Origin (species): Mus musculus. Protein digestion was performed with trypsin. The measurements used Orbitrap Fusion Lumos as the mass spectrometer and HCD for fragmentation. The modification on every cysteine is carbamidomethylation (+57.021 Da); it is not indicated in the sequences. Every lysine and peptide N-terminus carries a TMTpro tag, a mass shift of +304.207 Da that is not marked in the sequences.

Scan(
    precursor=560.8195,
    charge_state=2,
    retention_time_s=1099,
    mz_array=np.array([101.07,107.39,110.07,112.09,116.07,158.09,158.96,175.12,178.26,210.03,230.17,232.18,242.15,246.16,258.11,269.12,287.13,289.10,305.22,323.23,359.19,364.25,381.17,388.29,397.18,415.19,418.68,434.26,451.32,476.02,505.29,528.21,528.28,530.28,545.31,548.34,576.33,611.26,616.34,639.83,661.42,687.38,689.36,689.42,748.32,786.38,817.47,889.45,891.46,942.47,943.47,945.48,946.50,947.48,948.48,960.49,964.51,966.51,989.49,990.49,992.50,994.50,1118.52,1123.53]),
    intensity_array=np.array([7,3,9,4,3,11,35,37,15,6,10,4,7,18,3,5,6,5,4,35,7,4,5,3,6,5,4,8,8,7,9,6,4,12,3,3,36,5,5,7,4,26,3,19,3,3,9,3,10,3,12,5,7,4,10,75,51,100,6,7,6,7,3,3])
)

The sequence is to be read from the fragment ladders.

The uncharged mass of the precursor at m/z 560.8195 (2+) is 1119.624 Da.

y ions read from the C-terminal end; the starting point is water plus a proton (19.018):
y1 175.12: +156.10 = R
y(n) 545.31: +370.19 = an unresolved gap
y(n) 616.34: +71.03 = A
y(n) 687.38: +71.04 = A
Intact peptide (MH+) less the final y ion: 433.25 = E with the terminal +304.21

b ladder, read from the N-terminal end, beginning with a proton (1.007):
b1 434.26: +433.25 = E with the terminal +304.21
b2 505.29: +71.03 = A
b3 576.33: +71.04 = A
b4 689.42: +113.09 = L/I
b5 817.47: +128.05 = Q
From the last b ion up to MH+ less water: 285.15 = a gap that fits E + R, or V + W (order open)

Given the precursor mass, the b ion at 817.47 and the y ion at 175.12 break bonds that are 129.05 apart: E

Match: EAALQER, calculated mass 1119.621 Da. The mass differences alone cannot distinguish L from I.

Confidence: 99%
Marked peaks:
* 101.07 = immonium Q
* 112.09 = immonium R-NH3
* 158.09 = y1-NH3
* 175.12 = y1
* 287.13 = y2-NH3
* 305.22 = intact tag
* 415.19 = y3-NH3
* 434.26 = b1
* 505.29 = b2
* 528.28 = y4-NH3
* 545.31 = y4
* 548.34 = a3
* 576.33 = b3
* 616.34 = y5
* 661.42 = a4
* 687.38 = y6
* 689.42 = b4
* 817.47 = b5